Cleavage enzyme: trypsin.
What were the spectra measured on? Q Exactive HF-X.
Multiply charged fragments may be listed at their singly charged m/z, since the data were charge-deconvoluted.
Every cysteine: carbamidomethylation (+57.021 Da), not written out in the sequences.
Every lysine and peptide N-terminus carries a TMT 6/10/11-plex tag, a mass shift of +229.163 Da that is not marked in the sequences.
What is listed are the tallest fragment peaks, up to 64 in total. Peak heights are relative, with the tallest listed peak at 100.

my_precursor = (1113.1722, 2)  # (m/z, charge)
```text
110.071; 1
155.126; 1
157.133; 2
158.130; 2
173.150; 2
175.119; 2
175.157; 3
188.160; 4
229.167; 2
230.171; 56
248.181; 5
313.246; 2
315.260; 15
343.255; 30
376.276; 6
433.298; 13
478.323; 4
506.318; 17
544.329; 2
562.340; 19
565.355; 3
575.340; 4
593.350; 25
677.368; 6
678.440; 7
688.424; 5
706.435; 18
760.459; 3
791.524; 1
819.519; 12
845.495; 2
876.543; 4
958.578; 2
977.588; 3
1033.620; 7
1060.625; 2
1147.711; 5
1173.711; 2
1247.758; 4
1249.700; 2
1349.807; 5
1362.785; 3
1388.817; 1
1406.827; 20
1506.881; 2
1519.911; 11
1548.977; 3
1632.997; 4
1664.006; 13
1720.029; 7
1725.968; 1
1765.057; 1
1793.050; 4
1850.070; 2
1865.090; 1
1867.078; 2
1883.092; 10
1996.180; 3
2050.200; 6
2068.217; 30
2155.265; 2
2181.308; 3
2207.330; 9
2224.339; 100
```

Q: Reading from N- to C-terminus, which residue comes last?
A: Lysine [K].

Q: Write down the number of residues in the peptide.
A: It has 14 residues.

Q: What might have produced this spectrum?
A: LYSILGTTLKDEGK
Assignment confidence: 0.99

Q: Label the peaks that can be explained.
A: y1 at 376.276, y2 at 433.298, y3 at 562.340, y4 at 677.368, y6 at 1147.711, y8 at 1349.807, y9 at 1406.827, y10 at 1519.911, y10 2+ at 760.459, y11 at 1632.997, y12 at 1720.029, y13 at 1883.092, b1 at 343.255, b2 at 506.318, b3 at 593.350, b4 at 706.435, b5 at 819.519, b6 at 876.543, b7 at 977.588, b10 at 1548.977, b11 at 1664.006, b12 at 1793.050, b13 at 1850.070, y3-H2O at 544.329, y9-H2O at 1388.817, y13-H2O at 1865.090, b3-H2O at 575.340, b4-H2O at 688.424, b8-H2O at 1060.625, b9-H2O at 1173.711, a1 at 315.260, a2 at 478.323, a3 at 565.355, a4 at 678.440, a5 at 791.524, a12 at 1765.057, cleaved tag at 230.171

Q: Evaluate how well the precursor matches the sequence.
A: Since the calculated m/z is 1113.1716, the error works out to +0.5 ppm.

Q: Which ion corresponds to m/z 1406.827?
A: The peak at m/z 1406.827 is assigned to y9, which represents the last 9 residues (GTTLKDEGK), charge 1+.

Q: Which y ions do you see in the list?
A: y1, y2, y3, y4, y6, y8, y9, y10, y11, y12 and y13.